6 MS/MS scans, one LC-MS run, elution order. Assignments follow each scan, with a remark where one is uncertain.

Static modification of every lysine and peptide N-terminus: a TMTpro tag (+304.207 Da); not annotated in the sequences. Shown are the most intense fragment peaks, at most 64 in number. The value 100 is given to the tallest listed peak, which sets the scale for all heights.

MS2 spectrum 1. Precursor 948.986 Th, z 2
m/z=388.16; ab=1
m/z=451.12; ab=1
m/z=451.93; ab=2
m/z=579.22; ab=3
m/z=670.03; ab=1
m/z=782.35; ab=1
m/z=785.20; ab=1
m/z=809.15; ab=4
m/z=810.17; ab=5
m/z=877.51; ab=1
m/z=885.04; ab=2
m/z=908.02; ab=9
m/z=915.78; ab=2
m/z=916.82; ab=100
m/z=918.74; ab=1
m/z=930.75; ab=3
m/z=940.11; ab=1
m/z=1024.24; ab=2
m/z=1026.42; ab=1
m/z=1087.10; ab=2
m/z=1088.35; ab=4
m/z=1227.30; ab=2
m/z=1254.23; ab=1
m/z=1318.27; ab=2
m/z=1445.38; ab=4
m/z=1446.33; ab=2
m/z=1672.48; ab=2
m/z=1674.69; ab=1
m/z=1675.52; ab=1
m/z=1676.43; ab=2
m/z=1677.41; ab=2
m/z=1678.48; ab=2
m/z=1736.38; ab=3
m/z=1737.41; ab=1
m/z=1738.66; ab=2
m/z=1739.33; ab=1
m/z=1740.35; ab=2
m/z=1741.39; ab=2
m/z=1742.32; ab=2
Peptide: M[Oxidation]FANSTDTEQK with an M+1 precursor
Probability correct: 50%
Other candidates: M[Oxidation]FAN[Deamidated]STDTEQK 10%
The extra dalton could be deamidation or an isotope peak.
Measured neutral mass: 1895.957 Da (M+1 peak)
Fragment ions (first sequence): 451.12 (y(1)); 451.93 (b(1)); 579.22 (y(2)); 809.15 (y(4)); 1445.38 (b(10)); 1446.33 (b(10) isotope)

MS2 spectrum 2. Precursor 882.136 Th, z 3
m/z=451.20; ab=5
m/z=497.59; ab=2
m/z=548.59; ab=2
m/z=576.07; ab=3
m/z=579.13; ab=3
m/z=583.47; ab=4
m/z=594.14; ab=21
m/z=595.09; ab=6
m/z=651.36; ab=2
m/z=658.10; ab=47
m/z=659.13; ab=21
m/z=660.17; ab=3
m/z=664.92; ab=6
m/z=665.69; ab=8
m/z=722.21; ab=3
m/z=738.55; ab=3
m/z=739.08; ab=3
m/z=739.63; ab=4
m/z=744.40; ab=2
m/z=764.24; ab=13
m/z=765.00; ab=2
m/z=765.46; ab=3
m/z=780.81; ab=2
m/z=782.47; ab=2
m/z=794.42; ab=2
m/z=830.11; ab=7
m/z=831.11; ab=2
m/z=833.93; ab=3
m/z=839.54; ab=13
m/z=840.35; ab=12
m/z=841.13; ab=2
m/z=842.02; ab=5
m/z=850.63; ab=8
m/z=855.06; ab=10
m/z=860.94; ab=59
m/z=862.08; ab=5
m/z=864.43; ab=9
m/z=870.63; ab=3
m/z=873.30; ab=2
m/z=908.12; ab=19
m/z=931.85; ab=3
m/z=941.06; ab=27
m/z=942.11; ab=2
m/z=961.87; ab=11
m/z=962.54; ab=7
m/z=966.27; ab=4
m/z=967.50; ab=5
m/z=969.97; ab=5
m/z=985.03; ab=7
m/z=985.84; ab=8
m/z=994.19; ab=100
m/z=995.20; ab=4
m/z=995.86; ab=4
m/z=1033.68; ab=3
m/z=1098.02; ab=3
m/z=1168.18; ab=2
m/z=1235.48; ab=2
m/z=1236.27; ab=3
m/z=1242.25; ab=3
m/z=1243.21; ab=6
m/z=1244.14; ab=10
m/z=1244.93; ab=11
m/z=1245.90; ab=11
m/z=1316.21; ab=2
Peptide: KQETAYFSDSN[Deamidated]GQQK
Probability correct: 95%
Elemental formula: C97[13C]21H185N23[15N]6O38 | Calculated monoisotopic mass: 2643.3962 Da | Backbone bonds with an ion: 6 of 14 | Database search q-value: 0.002 | Measured neutral mass: 2643.386 Da
Fragment ions: 451.20 (y(1)); 658.10 (y(9)++); 739.08 (b(7)++); 764.24 (y(4)); 782.47 (b(8)++); 941.06 (b(11)++); 1033.68 (b(13)++)

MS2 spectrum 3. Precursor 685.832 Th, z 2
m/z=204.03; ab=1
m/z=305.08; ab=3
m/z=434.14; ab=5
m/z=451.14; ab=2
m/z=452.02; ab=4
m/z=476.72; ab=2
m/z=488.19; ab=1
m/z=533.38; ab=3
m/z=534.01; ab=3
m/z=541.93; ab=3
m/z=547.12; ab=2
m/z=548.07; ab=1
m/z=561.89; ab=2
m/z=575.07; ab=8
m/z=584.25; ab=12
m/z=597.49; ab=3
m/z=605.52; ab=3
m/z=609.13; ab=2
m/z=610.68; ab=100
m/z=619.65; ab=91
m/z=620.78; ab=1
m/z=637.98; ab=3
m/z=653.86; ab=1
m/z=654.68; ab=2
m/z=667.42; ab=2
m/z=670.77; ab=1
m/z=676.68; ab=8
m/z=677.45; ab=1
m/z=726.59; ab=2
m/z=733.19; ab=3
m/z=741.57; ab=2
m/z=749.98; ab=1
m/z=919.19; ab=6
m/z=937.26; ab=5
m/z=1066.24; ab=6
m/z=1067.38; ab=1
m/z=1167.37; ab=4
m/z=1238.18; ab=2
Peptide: ELGEWM[Oxidation]TAN
Probability correct: 90%
Elemental formula: C53[13C]7H92N12[15N]2O20S | Calculated monoisotopic mass: 1369.6509 Da | Backbone bonds with an ion: 7 of 8 | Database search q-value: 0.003 | Measured neutral mass: 1369.649 Da
Fragment ions: 305.08 (y(3)); 434.14 (b(1)); 452.02 (y(4)); 547.12 (b(2)); 584.25 (b(7)++); 637.98 (y(5)); 676.68 (p-H2O++); 733.19 (b(4)); 937.26 (y(8)); 1066.24 (b(6)); 1067.38 (b(6) isotope); 1167.37 (b(7)); 1238.18 (b(8))

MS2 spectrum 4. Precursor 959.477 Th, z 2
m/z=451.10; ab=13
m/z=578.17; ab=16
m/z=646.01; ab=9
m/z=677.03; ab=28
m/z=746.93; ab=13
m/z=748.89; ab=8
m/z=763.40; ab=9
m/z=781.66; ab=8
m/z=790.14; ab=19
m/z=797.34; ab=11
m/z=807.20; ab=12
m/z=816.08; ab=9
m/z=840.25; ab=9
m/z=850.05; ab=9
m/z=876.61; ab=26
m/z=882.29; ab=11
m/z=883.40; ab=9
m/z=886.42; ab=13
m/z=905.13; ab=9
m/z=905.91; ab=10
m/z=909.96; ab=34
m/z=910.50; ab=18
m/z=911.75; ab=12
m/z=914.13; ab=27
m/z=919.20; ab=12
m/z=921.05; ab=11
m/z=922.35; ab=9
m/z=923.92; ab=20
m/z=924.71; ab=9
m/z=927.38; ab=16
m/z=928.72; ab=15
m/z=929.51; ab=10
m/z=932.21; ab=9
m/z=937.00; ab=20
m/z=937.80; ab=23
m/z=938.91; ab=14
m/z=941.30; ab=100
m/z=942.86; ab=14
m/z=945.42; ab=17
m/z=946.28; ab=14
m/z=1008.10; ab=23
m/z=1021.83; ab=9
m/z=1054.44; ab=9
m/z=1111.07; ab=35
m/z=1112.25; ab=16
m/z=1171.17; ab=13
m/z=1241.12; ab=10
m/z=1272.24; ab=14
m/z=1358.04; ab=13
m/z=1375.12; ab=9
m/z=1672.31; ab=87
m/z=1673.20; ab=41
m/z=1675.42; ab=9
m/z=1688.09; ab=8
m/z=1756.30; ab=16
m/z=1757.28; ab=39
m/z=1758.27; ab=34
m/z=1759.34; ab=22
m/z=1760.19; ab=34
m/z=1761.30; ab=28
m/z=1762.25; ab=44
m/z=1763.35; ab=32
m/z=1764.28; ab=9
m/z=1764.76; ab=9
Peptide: SGEVLW[Dioxidation]YTGVEDAR
Probability correct: 90%
Elemental formula: C78[13C]7H129N19[15N]2O29 | Calculated monoisotopic mass: 1916.9441 Da | Backbone bonds with an ion: 7 of 13 | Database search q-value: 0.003 | Taxon: Bacillus phage | Measured neutral mass: 1916.939 Da
Fragment ions: 578.17 (b(3)); 646.01 (y(6)); 677.03 (b(4)); 746.93 (y(7)); 790.14 (b(5)); 909.96 (y(8)); 1008.10 (b(6)); 1171.17 (b(7)); 1241.12 (y(10)); 1272.24 (b(8)); 1672.31 (b(12)); 1673.20 (b(12) isotope)

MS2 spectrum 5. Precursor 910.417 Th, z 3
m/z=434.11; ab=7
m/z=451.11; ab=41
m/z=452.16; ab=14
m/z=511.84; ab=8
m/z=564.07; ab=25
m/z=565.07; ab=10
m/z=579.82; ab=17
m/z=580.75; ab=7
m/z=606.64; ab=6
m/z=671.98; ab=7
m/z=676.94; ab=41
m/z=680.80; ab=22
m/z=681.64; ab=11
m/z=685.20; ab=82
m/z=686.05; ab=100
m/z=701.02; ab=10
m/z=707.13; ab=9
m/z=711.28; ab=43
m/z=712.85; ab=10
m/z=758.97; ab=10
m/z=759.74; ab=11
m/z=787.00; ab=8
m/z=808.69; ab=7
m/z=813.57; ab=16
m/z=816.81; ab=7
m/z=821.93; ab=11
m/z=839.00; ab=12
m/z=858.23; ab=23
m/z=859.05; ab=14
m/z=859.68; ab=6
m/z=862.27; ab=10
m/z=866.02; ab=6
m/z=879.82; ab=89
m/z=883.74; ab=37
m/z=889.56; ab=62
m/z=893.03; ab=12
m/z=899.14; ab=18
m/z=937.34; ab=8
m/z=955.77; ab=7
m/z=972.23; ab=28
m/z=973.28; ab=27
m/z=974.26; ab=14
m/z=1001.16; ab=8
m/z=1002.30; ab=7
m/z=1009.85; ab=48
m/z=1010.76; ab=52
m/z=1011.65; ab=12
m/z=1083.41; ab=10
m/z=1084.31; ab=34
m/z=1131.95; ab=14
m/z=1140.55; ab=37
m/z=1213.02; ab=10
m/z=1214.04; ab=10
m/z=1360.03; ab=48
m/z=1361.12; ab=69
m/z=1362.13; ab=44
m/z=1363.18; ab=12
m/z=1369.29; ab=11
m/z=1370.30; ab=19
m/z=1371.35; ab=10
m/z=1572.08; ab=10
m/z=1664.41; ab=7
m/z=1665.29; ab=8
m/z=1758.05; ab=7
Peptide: EGTDDEM[Dioxidation]DMPNWNFM[Oxidation]LK
Probability correct: 65%
Other candidates: EGTDDEMDM[Dioxidation]PNWNFM[Oxidation]LK 25%
Localization is not certain.
Measured neutral mass: 2728.229 Da
Fragment ions (first sequence): 451.11 (y(1)); 452.16 (y(1) isotope); 564.07 (y(2) or a(3)); 579.82 (y(6)++); 680.80 (b(9)++); 685.20 (y(8)++); 707.13 (b(4)); 711.28 (y(3)); 808.69 (y(10)++); 821.93 (b(5)); 858.23 (y(4)); 859.05 (y(4) isotope); 879.82 (b(12)++); 889.56 (y(11)++); 972.23 (y(5)); 1009.85 (b(14)++); 1083.41 (b(15)++); 1360.03 (b(9)); 1369.29 (y(8))

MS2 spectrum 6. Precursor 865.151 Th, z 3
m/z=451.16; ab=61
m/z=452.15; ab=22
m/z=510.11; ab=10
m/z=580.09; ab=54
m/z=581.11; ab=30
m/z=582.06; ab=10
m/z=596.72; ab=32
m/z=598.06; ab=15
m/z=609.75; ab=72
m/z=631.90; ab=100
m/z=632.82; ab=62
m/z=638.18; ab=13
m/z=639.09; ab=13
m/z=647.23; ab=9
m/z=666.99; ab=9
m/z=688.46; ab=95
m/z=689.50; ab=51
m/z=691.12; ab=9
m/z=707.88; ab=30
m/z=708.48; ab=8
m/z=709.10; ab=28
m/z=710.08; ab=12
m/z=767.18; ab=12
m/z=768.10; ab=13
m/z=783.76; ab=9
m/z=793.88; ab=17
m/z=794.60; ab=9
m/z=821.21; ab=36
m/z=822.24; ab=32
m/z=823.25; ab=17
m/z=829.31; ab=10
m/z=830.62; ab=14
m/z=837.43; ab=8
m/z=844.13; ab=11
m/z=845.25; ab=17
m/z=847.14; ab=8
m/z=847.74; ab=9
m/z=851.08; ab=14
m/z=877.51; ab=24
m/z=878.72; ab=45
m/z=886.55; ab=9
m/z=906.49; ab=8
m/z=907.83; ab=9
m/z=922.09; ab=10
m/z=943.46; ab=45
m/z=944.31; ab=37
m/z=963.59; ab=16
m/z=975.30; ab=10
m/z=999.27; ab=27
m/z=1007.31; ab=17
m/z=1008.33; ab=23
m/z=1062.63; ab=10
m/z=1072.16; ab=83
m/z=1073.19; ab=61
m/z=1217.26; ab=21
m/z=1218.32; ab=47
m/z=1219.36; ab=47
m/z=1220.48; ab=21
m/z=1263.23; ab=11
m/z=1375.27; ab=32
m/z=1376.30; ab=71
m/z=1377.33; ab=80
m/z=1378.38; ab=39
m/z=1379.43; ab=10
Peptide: TSSPQQEEALPISVLQEK with an M+1 precursor
Probability correct: 70%
Measured neutral mass: 2592.431 Da (M+1 peak)
Fragment ions: 451.16 (y(1)); 452.15 (y(1) isotope); 580.09 (y(2) or b(3)); 631.90 (b(9)++); 688.46 (b(10)++); 691.12 (y(3)-NH3); 821.21 (y(4)); 830.62 (y(12)++); 886.55 (b(14)++); 943.46 (b(15)++)

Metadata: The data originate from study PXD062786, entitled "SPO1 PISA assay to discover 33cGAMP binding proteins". Source organism: Bacillus phage SPO1. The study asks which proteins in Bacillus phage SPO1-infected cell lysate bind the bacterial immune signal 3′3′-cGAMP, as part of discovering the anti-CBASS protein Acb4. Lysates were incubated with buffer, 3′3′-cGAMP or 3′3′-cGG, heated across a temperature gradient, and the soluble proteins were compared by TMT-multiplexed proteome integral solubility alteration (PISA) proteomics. Sample conditions: material: phage-infected cell lysate; extract: soluble protein after heat treatment (PISA); multiplexed conditions: buffer control, 3′3′-cGAMP 200 µM, 3′3′-cGG 200 µM; heat gradient 48–58 °C. The proteins underwent trypsin digestion. Which instrument and fragmentation? Orbitrap Eclipse and CID. Expect fragment mass errors of up to 0.5 m/z.